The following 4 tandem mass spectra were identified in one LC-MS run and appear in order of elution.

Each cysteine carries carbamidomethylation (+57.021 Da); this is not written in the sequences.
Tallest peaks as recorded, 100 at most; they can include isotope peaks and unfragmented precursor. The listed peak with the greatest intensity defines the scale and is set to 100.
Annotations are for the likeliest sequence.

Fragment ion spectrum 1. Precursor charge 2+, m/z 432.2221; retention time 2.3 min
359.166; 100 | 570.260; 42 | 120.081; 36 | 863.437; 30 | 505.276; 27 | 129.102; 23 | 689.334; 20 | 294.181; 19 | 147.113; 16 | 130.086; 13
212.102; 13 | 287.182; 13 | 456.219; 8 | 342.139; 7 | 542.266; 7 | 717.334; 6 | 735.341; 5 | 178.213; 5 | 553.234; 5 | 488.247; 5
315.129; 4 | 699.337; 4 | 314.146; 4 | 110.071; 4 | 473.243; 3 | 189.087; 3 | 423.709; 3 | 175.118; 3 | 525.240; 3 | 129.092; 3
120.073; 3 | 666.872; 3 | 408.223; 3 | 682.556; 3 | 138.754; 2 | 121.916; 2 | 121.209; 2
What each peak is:
m/z 147.113: y1 +K
m/z 294.181: y2 +F
m/z 408.223: y3 +N
m/z 505.276: y4 +P
m/z 359.166: b3 +RSD
m/z 456.219: b4 +P
m/z 570.260: b5 +N
m/z 717.334: b6 +F
m/z 129.102: y1-H2O
m/z 130.086: y1-NH3
m/z 488.247: y4-NH3
m/z 342.139: b3-NH3
m/z 553.234: b5-NH3
m/z 542.266: a5
m/z 689.334: a6
m/z 423.709: precursor-NH3++
m/z 863.437: precursor
m/z 212.102: int PN
m/z 120.081: imm. F
ID: RSDPNFK
Assignment confidence: good
Modified residues: none; Bonds covered: 4 of 6

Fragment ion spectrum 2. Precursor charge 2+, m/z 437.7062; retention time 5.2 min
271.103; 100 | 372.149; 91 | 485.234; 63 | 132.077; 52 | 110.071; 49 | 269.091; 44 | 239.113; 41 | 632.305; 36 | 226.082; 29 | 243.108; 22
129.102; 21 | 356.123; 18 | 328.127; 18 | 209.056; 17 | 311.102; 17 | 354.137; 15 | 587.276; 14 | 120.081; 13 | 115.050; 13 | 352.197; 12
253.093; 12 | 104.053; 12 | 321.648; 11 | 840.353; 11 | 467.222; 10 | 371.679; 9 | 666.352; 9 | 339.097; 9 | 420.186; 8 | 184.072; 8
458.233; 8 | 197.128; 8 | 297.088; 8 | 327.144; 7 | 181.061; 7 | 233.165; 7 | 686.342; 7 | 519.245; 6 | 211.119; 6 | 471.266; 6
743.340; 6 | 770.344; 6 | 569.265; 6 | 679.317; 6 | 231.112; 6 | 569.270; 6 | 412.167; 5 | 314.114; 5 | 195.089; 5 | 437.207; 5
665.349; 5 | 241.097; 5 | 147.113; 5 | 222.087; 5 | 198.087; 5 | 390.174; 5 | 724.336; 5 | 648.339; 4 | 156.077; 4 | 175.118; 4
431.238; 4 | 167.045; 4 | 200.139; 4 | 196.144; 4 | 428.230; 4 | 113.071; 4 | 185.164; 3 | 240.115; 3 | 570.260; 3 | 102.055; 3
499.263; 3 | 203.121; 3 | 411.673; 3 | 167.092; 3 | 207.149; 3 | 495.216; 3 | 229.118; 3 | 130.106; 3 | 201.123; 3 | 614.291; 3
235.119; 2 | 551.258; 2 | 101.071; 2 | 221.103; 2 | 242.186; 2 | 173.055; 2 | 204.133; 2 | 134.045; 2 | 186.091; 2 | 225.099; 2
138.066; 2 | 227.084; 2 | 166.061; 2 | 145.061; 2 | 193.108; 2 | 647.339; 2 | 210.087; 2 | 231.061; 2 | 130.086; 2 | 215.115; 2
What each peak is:
m/z 134.045: y1 +D
m/z 271.103: y2 +H
m/z 372.149: y3 +T
m/z 485.234: y4 +I
m/z 632.305: y5 +F
m/z 243.108: b2 +NQ
m/z 390.174: b3 +F
m/z 253.093: y2-H2O
m/z 354.137: y3-H2O
m/z 467.222: y4-H2O
m/z 614.291: y5-H2O
m/z 743.340: y6-NH3
m/z 371.679: y6-H2O++
m/z 225.099: b2-H2O
m/z 226.082: b2-NH3
m/z 587.276: b5-NH3
m/z 724.336: b6-NH3
m/z 215.115: a2
m/z 211.119: int TH-CO
m/z 221.103: int TH-H2O
m/z 239.113: int TH
m/z 352.197: int ITH
m/z 499.263: int FITH
m/z 101.071: imm. Q
m/z 110.071: imm. H
m/z 120.081: imm. F
m/z 227.084: b2-NH3 iso1
m/z 240.115: int TH iso1
ID: NQFITHD
Assignment confidence: firm
Modified residues: none; Bonds covered: 5 of 6

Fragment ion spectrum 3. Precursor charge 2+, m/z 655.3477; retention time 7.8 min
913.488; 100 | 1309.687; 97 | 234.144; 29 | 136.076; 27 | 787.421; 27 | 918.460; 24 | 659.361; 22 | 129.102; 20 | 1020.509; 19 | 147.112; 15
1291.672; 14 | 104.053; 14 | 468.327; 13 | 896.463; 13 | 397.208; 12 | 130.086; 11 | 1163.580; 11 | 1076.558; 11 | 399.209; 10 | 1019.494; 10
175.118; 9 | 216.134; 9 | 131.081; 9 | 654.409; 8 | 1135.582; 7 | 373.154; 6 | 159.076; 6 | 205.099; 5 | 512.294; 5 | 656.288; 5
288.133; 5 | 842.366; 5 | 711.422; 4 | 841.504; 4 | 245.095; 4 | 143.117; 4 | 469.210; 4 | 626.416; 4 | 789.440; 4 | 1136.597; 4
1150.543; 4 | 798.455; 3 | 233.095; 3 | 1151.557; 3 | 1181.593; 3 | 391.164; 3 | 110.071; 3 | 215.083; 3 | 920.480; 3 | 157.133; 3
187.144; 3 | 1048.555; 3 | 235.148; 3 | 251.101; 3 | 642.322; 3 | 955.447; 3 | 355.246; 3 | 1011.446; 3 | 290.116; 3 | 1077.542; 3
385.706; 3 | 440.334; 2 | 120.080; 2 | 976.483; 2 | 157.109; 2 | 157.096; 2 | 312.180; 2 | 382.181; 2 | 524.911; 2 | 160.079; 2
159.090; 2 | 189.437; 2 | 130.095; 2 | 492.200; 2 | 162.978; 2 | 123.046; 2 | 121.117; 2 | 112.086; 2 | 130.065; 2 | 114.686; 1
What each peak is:
m/z 147.112: y1 +K
m/z 234.144: y2 +S
m/z 397.208: y3 +Y
m/z 842.366: y7
m/z 955.447: y8 +L
m/z 355.246: b3 +RVV
m/z 468.327: b4 +L
m/z 711.422: b6 +WG
m/z 798.455: b7 +S
m/z 913.488: b8 +D
m/z 1076.558: b9 +Y
m/z 1163.580: b10 +S
m/z 129.102: y1-H2O
m/z 130.086: y1-NH3
m/z 216.134: y2-H2O
m/z 1135.582: y10-H2O
m/z 896.463: b8-NH3
m/z 440.334: a4
m/z 1048.555: a9
m/z 1309.687: precursor
m/z 251.101: int YS
m/z 112.086: imm. R-NH3
m/z 136.076: imm. Y
m/z 159.090: imm. W
m/z 235.148: y2 iso1
ID: RVVLWGSDYSK
Assignment confidence: firm
Modified residues: none; Bonds covered: 7 of 10

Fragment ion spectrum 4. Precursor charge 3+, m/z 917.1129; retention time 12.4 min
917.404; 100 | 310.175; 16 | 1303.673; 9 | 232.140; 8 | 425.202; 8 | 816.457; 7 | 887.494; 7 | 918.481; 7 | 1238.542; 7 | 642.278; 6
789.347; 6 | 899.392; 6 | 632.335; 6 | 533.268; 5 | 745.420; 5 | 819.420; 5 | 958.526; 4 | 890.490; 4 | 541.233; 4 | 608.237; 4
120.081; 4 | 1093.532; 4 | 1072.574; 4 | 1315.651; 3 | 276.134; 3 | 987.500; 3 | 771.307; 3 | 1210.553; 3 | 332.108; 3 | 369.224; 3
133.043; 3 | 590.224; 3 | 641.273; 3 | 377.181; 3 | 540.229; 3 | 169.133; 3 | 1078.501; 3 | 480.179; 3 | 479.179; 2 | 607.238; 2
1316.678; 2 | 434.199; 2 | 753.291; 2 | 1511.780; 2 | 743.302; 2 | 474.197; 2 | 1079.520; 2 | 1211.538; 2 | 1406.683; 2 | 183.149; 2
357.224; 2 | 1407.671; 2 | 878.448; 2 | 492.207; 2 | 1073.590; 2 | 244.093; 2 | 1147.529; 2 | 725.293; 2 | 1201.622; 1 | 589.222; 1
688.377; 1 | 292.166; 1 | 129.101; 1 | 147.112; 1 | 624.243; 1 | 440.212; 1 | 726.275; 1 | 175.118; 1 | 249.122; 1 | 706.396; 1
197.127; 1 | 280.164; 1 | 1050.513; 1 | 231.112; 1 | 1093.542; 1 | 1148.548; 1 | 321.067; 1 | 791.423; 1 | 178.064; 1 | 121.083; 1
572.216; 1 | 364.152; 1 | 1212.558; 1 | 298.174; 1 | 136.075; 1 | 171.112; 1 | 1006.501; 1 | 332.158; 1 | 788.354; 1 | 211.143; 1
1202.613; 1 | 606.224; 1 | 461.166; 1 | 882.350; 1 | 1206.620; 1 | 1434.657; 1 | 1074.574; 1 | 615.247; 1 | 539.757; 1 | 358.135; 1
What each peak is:
m/z 175.118: y1 +R
m/z 232.140: y2 +G
m/z 434.199: y4 +SD
m/z 533.268: y5 +V
m/z 632.335: y6 +V
m/z 745.420: y7 +L
m/z 816.457: y8 +A
m/z 887.494: y9 +A
m/z 958.526: y10 +A
m/z 1072.574: y11 +N
m/z 1201.622: y12 +E
m/z 1315.651: y13 +N
m/z 1511.780: y15 +PV
m/z 357.224: b3 +TVR
m/z 688.377: b6 +PFS
m/z 819.420: b7 +M
m/z 1078.501: b9 +VC
m/z 539.757: b9++
m/z 1238.542: b10 +C
m/z 1434.657: b12 +PV
m/z 292.166: b5-H2O++
m/z 791.423: a7
m/z 1210.553: a10
m/z 332.158: int PFS
m/z 358.135: int NEN
m/z 440.212: int PVNE
m/z 120.081: imm. F
m/z 133.043: imm. C(cam)
m/z 121.083: imm. F iso1
ID: TVRPFSMVCCPVNENAAALVVSDGR
Assignment confidence: firm
Modified residues: only the fixed ones; Bonds covered: 17 of 24

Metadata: Cell lysates digested, peptides fractionated into many fractions (possibly stable isotope labelled), analysed by LC-MS/MS on an Orbitrap Fusion Lumos; reanalysed with MaxQuant. Digest: trypsin. The data come from Orbitrap Fusion Lumos.